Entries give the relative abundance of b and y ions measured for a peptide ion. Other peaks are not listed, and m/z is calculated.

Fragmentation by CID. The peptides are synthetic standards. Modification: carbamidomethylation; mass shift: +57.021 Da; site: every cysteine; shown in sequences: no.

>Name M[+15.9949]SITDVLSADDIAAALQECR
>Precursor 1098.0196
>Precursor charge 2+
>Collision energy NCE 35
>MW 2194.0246
- [335.150:40] [y2]
- [348.159:20] [b3]
- [449.206:30] [b4]
- [464.192:70] [y3]
- [564.233:40] [b5]
- [592.251:240] [y4]
- [663.302:60] [b6]
- [666.814:20] [y12++]
- [705.335:360] [y5]
- [710.330:20] [y13++]
- [776.372:559] [y6]
- [847.409:539] [y7]
- [863.418:50] [b8]
- [873.920:20] [y16++]
- [918.446:659] [y8]
- [924.444:50] [y17++]
- [934.455:80] [b9]
- [980.986:20] [y18++]
- [1024.502:40] [y19++]
- [1031.530:130] [y9]
- [1049.482:90] [b10]
- [1146.557:200] [y10]
- [1164.509:80] [b11]
- [1261.584:450] [y11]
- [1277.593:170] [b12]
- [1332.621:260] [y12]
- [1348.630:170] [b13]
- [1419.653:999] [y13]
- [1490.704:110] [b15]
- [1532.737:380] [y14]
- [1603.788:130] [b16]
- [1631.806:80] [y15]
- [1731.847:50] [b17]
- [1746.833:70] [y16]
- [1847.880:60] [y17]
- [1860.890:30] [b18]

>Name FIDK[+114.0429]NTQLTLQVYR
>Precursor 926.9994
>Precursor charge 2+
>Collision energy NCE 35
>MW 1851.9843
- [338.182:340] [y2]
- [376.187:40] [b3]
- [437.251:380] [y3]
- [446.766:10] [y7++]
- [481.241:30] [b7++]
- [510.795:20] [y8++]
- [537.783:40] [b8++]
- [561.319:30] [y9++]
- [565.309:639] [y4]
- [588.306:20] [b9++]
- [618.325:130] [b4]
- [644.848:20] [b10++]
- [678.393:529] [y5]
- [708.878:20] [b11++]
- [732.367:130] [b5]
- [739.410:340] [y11++]
- [758.412:20] [b12++]
- [779.441:999] [y6]
- [796.923:609] [y12++]
- [833.415:150] [b6]
- [853.465:70] [y13++]
- [892.525:699] [y7]
- [961.474:280] [b7]
- [1020.584:360] [y8]
- [1074.558:340] [b8]
- [1121.631:390] [y9]
- [1175.605:210] [b9]
- [1235.674:370] [y10]
- [1288.690:380] [b10]
- [1416.748:270] [b11]
- [1477.812:20] [y11]
- [1515.817:270] [b12]
- [1592.839:30] [y12]
- [1678.880:120] [b13]

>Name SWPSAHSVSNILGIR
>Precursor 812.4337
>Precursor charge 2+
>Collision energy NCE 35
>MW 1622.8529
- [274.119:10] [b2]
- [345.224:30] [y3]
- [458.203:30] [b4]
- [527.241:20] [b10++]
- [529.241:20] [b5]
- [548.317:40] [y10++]
- [571.393:20] [y5]
- [583.783:20] [b11++]
- [627.352:20] [y12++]
- [640.325:10] [b12++]
- [666.299:160] [b6]
- [675.878:999] [y13++]
- [685.436:20] [y6]
- [725.378:10] [b14++]
- [753.331:20] [b7]
- [768.918:20] [y14++]
- [772.468:90] [y7]
- [852.400:20] [b8]
- [871.536:60] [y8]
- [939.432:10] [b9]
- [958.568:140] [y9]
- [1095.627:130] [y10]
- [1166.559:40] [b11]
- [1253.696:30] [y12]
- [1279.643:20] [b12]
- [1350.749:50] [y13]
- [1449.749:20] [b14]

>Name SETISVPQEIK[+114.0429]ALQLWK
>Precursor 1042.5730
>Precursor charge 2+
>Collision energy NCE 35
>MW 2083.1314
- [318.130:20] [b3]
- [333.192:10] [y2]
- [446.276:30] [y3]
- [518.246:20] [b5]
- [557.343:20] [y8++]
- [574.335:40] [y4]
- [617.314:30] [b6]
- [687.419:50] [y5]
- [734.420:280] [y11++]
- [758.456:70] [y6]
- [783.954:30] [y12++]
- [827.470:60] [y13++]
- [876.481:10] [b15++]
- [884.012:30] [y14++]
- [934.536:50] [y15++]
- [969.520:20] [b16++]
- [971.468:20] [b9]
- [999.057:40] [y16++]
- [1000.594:110] [y7]
- [1113.678:50] [y8]
- [1242.720:40] [y9]
- [1326.690:20] [b11]
- [1370.779:20] [y10]
- [1397.727:10] [b12]
- [1467.832:999] [y11]
- [1510.811:20] [b13]
- [1566.900:30] [y12]
- [1638.870:20] [b14]
- [1653.932:50] [y13]
- [1751.954:10] [b15]

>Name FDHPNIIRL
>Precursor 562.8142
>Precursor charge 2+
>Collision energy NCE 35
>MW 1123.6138
- [288.203:30] [y2]
- [363.237:90] [y6++]
- [400.162:370] [b3]
- [401.287:100] [y3]
- [431.767:749] [y7++]
- [489.280:70] [y8++]
- [497.214:270] [b4]
- [514.371:30] [y4]
- [611.257:30] [b5]
- [628.414:90] [y5]
- [724.341:40] [b6]
- [725.467:999] [y6]
- [837.425:30] [b7]
- [862.526:30] [y7]

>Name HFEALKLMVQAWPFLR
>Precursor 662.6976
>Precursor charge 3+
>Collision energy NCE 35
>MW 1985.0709
- [243.111:30] [b4++]
- [285.135:150] [b2]
- [288.203:10] [y2]
- [414.177:40] [b3]
- [420.242:40] [b7++]
- [435.271:40] [y3]
- [459.253:10] [y7++]
- [485.214:120] [b4]
- [508.787:30] [y8++]
- [532.324:509] [y4]
- [535.297:60] [b9++]
- [574.308:20] [y9++]
- [598.298:250] [b5]
- [599.326:140] [b10++]
- [630.850:90] [y10++]
- [634.845:999] [b11++]
- [694.897:30] [y11++]
- [718.404:320] [y5]
- [726.393:110] [b6]
- [727.884:100] [b12++]
- [751.439:40] [y12++]
- [776.411:20] [b13++]
- [786.958:150] [y13++]
- [789.441:280] [y6]
- [839.477:30] [b7]
- [849.945:30] [b14++]
- [851.479:280] [y14++]
- [906.487:40] [b15++]
- [917.499:260] [y7]
- [925.013:549] [y15++]
- [970.518:50] [b8]
- [1016.568:120] [y8]
- [1069.586:30] [b9]
- [1147.608:60] [y9]
- [1197.645:20] [b10]
- [1260.692:40] [y10]